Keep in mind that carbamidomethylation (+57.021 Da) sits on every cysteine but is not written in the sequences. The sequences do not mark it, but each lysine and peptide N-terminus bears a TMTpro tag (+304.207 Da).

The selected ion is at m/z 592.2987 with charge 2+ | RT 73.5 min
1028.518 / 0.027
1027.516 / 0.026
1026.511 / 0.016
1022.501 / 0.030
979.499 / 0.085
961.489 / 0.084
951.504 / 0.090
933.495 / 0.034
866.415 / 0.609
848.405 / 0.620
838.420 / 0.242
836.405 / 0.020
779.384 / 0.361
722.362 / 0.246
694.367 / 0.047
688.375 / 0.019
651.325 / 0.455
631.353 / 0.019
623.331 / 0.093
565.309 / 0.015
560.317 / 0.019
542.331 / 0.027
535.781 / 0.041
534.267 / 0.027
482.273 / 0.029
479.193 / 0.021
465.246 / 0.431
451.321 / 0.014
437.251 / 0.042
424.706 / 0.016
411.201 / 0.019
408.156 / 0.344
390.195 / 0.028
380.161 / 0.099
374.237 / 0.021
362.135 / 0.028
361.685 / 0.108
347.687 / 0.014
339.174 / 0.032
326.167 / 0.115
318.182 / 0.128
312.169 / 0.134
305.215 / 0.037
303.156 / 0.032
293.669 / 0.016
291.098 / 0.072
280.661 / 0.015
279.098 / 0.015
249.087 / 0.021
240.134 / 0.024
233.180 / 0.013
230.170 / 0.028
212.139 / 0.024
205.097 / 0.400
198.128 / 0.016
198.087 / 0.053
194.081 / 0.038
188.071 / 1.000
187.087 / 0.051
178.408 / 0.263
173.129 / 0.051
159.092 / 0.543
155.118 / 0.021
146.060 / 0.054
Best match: CWAGSLW
Confidence: 99%
Next best: nothing close
Modified residues: only the fixed ones
Chemical formula: C49[13C]7H79N11[15N]2O13S
Calculated mass: 1182.5817 Da
Mass error: +1.0 ppm
Explained intensity: 60%
Cleavages seen: 6 of 6
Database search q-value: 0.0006
Source protein: Methylosome protein WDR77 (WDR77, Q9BQA1)
Species: Homo sapiens
Precursor neutral mass: 1182.583 Da
Fragment ions: 159.09 is Imm-W | 187.09 is y1-18 | 205.10 is y1 | 305.22 is whole tag | 318.18 is y2 | 437.25 is a1 | 465.25 is b1 | 623.33 is a2 | 651.33 is b2 | 694.37 is a3 | 722.36 is b3 | 779.38 is b4 | 838.42 is a5 | 848.41 is b5-18 | 866.42 is b5 | 951.50 is a6 | 961.49 is b6-18 | 979.50 is b6

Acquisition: The specimen is from Homo sapiens. The digestion used trypsin. Acquired on Orbitrap Fusion Lumos with HCD.